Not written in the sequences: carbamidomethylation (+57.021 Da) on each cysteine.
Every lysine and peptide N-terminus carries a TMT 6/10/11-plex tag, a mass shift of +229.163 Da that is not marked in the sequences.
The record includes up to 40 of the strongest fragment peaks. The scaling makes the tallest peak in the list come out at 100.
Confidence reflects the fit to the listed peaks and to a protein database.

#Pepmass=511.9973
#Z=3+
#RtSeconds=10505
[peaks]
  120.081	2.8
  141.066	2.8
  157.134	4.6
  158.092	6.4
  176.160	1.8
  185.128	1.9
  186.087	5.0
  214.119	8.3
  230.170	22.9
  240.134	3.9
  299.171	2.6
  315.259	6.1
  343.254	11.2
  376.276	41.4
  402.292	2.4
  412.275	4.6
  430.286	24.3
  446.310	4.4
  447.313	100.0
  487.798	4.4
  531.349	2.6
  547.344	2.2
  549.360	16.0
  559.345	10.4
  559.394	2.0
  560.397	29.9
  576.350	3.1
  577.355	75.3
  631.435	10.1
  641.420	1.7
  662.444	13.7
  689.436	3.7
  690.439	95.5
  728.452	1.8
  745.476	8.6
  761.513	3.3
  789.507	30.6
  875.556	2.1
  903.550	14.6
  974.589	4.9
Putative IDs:
- LSFLVNALAK	near certain, 99%
PTMs: only the fixed ones; Molecular formula: C67[13C]8H126N14[15N]2O17; Calculated mass: 1532.9696 Da; Intensity explained: 94%; Bonds covered: 9 of 9; Protein: BPI fold-containing family B member 1 (BPIFB1, Q8TDL5); Residues: 173-182; Organism: Homo sapiens; Measured neutral mass: 1532.970 Da; Order not fixed by the main ion series: none
Labelled peaks:
m/z 376.28: y1
m/z 447.31: y2
m/z 560.40: y3
m/z 631.44: y4
m/z 745.48: y5
m/z 343.25: b1
m/z 430.29: b2
m/z 577.36: b3
m/z 690.44: b4
m/z 789.51: b5
m/z 903.55: b6
m/z 974.59: b7
m/z 728.45: y5-NH3
m/z 412.28: b2-H2O
m/z 559.35: b3-H2O
m/z 315.26: a1
m/z 402.29: a2
m/z 549.36: a3
m/z 662.44: a4
m/z 761.51: a5
m/z 875.56: a6
m/z 157.13: internal AL-CO
m/z 158.09: internal NA-CO
m/z 185.13: internal AL
m/z 186.09: internal NA
m/z 214.12: internal VN
m/z 299.17: internal NAL
m/z 120.08: immonium F
m/z 230.17: intact tag

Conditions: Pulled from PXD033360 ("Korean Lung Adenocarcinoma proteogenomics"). Taxonomy: Homo sapiens. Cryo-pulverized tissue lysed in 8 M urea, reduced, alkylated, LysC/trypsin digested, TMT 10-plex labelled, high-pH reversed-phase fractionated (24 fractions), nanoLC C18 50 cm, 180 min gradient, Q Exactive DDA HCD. The sample: material: lung tissue; clinical group: never-smoker lung adenocarcinoma without EGFR or ALK alteration; extract: tryptic peptides, high-pH reversed-phase fraction, global proteome; fraction: 17. The digesting enzyme was trypsin. Which instrument and fragmentation? Q Exactive and HCD.